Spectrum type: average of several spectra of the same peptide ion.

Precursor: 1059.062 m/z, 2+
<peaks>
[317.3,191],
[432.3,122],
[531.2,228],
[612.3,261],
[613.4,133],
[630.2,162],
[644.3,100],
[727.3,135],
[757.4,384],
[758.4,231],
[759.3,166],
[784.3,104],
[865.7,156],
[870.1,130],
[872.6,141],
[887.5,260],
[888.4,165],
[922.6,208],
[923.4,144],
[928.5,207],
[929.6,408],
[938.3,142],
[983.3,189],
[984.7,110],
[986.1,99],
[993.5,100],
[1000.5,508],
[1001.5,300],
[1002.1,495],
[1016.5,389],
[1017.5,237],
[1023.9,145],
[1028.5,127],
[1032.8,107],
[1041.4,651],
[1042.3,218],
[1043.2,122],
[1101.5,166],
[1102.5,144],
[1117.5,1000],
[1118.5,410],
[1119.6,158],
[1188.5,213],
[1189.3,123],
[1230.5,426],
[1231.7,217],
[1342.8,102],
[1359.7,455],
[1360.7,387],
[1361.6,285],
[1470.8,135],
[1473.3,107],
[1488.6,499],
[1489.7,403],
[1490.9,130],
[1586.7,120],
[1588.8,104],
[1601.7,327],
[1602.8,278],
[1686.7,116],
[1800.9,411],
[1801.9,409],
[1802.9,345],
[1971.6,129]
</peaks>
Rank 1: C(+57.02)INKLEEITSGDLIVDGLK - high
Modifications: carbamidomethylation on C1 | Elemental formula: C91H157N23O32S | Share of listed intensity explained: 68% | Cleavages seen: 16 of 18 | Organism: Escherichia coli
Ions assigned: 317.3 [y3], 432.3 [y4], 531.2 [y5], 612.3 [b5-NH3], 613.4 [b5-NH3 13C], 644.3 [y6], 757.4 [y7], 865.7 [y16++], 872.6 [y8], 887.5 [b7], 888.4 [b7 13C], 922.6 [y17++], 929.6 [y9], 983.3 [b8-NH3], 986.1 [b18++], 1000.5 [b8], 1001.5 [b8 13C], 1016.5 [y10], 1017.5 [y10 13C], 1101.5 [b9], 1102.5 [b9 13C], 1117.5 [y11], 1118.5 [y11 13C], 1188.5 [b10], 1189.3 [b10 13C], 1230.5 [y12], 1231.7 [y12 13C], 1359.7 [y13], 1360.7 [y13 13C], 1470.8 [y14-H2O], 1488.6 [y14], 1489.7 [y14 13C], 1586.7 [b14], 1601.7 [y15], 1602.8 [y15 13C], 1800.9 [b16], 1801.9 [b16 13C]

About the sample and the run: The material is from Escherichia coli. For these spectra the fragmentation method was CID. Fragment tolerance: 0.5 m/z.